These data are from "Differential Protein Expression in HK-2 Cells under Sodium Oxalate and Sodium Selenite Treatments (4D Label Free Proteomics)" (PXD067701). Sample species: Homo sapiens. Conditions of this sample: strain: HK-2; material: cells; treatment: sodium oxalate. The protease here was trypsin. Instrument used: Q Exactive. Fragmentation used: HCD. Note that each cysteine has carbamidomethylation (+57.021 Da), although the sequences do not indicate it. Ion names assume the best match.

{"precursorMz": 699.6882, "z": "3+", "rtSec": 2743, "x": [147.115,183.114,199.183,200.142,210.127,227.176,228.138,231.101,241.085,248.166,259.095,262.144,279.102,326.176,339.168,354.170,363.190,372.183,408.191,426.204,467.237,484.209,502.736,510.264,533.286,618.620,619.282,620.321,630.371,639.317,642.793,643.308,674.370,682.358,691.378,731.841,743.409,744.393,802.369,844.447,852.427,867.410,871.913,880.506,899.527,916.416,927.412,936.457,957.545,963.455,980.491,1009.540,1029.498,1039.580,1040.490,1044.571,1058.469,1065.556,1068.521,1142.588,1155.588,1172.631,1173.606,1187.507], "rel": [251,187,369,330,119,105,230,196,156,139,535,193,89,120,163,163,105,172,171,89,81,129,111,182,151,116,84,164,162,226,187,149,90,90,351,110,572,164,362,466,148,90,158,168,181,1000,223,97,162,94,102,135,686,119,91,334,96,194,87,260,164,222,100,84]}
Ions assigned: 147.115 is y1 +K, 262.144 is y2 +D, 852.427 is y7, 980.491 is y8 +Q, 871.913 is y14++, 227.176 is b2 +II, 867.410 is b7, 502.736 is b8++ +H, 731.841 is b12++, 963.455 is y8-NH3, 927.412 is y15-NH3++, 643.308 is b11-NH3++, 199.183 is a2
Top candidate: IIQHEMDHLQGCLFIDK
Est. probability: 99%
Other contenders: -
Modifications: only the fixed ones; Monoisotopic mass: 2096.0183 Da; Mass error: +11.6 ppm; Share of listed intensity explained: 16%; Bonds covered: 9 of 16; Organism: Homo sapiens